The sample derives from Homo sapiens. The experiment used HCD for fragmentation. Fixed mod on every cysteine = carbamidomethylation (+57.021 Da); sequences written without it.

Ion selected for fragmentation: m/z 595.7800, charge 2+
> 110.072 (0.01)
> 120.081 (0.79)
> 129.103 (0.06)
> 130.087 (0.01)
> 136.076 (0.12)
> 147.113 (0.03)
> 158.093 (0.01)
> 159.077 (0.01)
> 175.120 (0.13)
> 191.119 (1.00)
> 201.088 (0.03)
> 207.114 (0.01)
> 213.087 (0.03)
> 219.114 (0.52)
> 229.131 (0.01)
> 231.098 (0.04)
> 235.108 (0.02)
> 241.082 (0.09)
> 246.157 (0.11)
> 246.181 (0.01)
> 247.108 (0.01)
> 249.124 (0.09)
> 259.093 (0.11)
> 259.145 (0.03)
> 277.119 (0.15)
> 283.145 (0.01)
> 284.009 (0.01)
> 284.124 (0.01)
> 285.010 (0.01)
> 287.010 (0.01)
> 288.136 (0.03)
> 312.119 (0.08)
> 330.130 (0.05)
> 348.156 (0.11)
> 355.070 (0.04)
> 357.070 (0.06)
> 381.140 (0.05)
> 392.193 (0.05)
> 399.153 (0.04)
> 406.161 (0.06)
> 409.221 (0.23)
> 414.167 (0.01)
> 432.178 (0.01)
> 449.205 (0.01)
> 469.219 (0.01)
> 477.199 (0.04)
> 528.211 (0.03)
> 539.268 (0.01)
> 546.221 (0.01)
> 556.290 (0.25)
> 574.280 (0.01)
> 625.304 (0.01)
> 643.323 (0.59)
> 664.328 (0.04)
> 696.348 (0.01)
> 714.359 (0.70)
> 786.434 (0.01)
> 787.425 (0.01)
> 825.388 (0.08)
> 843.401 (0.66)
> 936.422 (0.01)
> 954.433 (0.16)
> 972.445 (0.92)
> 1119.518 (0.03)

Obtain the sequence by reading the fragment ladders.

The 2+ precursor at m/z 595.7800 corresponds to a neutral mass of 1189.545 Da.

Reading the y ions from the C-terminus, with water plus a proton (19.018) as the start:
y1 175.120: +156.102 = R
y2 246.157: +71.037 = A
y3 409.221: +163.064 = Y
y4 556.290: +147.069 = F
y5 643.323: +87.033 = S
y6 714.359: +71.036 = A
y7 843.401: +129.042 = E
y8 972.445: +129.044 = E
y9 1119.518: +147.073 = F
Difference between MH+ and the last y ion: 71.03 = A

b series, N-terminal end first, starting from the mass of a proton (1.007):
b2 219.114: +218.107 = a gap (could be A + F, in either order)
b3 348.156: +129.042 = E
b4 477.199: +129.043 = E

The assignment is AFEEASFYAR, and calculation gives its mass as 1189.540 Da.

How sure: 99%
Fragment ions: {"175.120": "y1", "246.157": "y2", "409.221": "y3", "556.290": "y4", "643.323": "y5", "714.359": "y6", "843.401": "y7", "972.445": "y8", "1119.518": "y9", "219.114": "b2", "348.156": "b3", "477.199": "b4", "158.093": "y1-NH3", "229.131": "y2-NH3", "392.193": "y3-NH3", "539.268": "y4-NH3", "696.348": "y6-H2O", "825.388": "y7-H2O", "954.433": "y8-H2O", "191.119": "a2", "449.205": "a4", "159.077": "AS internal", "201.088": "EA internal", "207.114": "SF-CO internal", "231.098": "EE-CO internal", "235.108": "SF internal", "241.082": "EE-H2O internal", "249.124": "FE-CO internal", "259.093": "EE internal", "277.119": "FE internal", "312.119": "EEA-H2O internal", "330.130": "EEA internal", "406.161": "FEE internal", "120.081": "immonium F", "136.076": "immonium Y"}